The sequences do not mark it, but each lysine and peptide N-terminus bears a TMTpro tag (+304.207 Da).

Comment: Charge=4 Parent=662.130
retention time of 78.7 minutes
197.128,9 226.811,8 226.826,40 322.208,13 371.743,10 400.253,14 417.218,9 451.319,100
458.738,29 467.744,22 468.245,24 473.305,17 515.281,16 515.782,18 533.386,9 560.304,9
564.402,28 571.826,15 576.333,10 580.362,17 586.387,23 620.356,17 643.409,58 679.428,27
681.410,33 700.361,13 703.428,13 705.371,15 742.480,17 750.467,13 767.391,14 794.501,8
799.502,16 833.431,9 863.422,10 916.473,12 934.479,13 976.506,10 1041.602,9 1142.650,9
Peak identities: 451.319 is y(1), 564.402 is y(2), 679.428 is y(3), 750.467 is y(4), 515.782 is y(18)^4, 473.305 is b(2), 586.387 is b(3), 643.409 is b(4), 742.480 is b(5), 799.502 is b(6), 1041.602 is b(9), 1142.650 is b(10), 197.128 is int. PV
Likeliest peptide: PAIGVGAGNTPVVIDETADIK (confidence 99%)
Molecular formula: C105[13C]14H199N25[15N]4O37 | Monoisotopic mass: 2644.4933 Da | Cleavages seen: 11 of 20 | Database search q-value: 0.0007 | Measured neutral mass: 2644.491 Da | Stretches of unproven order: P1-A2, A7-N9, P11-T17

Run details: Digestion enzyme: trypsin. Run on Orbitrap Fusion Lumos.